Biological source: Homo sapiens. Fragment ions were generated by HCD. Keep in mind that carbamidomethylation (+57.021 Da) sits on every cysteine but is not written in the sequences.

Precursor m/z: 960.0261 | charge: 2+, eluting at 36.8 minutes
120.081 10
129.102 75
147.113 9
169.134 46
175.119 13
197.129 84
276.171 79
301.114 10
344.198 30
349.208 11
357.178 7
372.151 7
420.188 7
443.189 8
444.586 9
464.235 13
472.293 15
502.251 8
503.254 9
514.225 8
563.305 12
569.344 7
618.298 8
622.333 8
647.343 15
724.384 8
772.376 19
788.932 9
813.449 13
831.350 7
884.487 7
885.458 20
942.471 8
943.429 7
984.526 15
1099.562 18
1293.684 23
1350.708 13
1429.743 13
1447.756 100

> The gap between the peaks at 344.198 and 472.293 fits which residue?
Delta = 128.095; match: lysine (K) (residue mass 128.095).

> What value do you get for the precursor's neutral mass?
Take the m/z, subtract 1.00728, multiply what remains by 2, and you get 1918.038 Da.

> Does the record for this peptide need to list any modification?
None.

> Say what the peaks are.
147.11 y1
349.21 y3
464.24 y4
563.31 y5
813.45 y7
884.49 y8
1293.68 y12
647.34 y12++
1350.71 y13
1447.76 y14
724.38 y14++
197.13 b2
344.20 b3
472.29 b4
569.34 b5
622.33 b12++
129.10 y1-H2O
1429.74 y14-H2O
169.13 a2
276.17 internal-FK
618.30 internal-PPTNAH
120.08 Imm-F

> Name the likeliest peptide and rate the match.
PVFKPGPPTNAHIVDTTK (high, 99%)

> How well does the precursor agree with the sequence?
Compared with the calculated m/z (960.0229), the error amounts to +3.3 ppm.

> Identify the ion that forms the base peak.
The ion at m/z 1447.756 is y14, corresponding to the last 14 residues (PGPPTNAHIVDTTK), charge 1+.